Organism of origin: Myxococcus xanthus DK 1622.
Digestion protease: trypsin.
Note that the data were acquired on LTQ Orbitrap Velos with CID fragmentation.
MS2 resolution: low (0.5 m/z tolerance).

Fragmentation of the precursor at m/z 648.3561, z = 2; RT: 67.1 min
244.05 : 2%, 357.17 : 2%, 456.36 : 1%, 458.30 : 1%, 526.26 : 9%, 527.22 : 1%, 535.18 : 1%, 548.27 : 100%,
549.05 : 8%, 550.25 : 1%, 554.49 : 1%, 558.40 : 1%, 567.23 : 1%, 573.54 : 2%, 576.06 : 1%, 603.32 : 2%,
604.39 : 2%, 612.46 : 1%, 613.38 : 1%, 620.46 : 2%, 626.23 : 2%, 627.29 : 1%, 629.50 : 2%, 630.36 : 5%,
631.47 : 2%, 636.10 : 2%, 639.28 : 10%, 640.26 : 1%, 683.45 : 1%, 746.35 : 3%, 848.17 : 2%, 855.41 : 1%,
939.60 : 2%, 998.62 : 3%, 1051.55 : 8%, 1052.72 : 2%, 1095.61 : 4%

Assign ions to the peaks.
ion	m/z
y4	456.36
y9	998.62
y10	1095.61
y10++	548.27
b5	526.26
precursor-H2O++	639.28
b5 13C	527.22

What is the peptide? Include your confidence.
SLPPMAQDVPLK (confidence 98%)

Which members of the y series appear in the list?
y4, y9 and y10.

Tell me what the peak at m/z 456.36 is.
You are looking at y4 at m/z 456.36, which corresponds to the last 4 residues (VPLK), charge 1+.

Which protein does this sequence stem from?
Serine/threonine protein kinase (MXAN_4434, Q1D418), residues 228 to 239.

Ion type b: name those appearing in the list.
b5.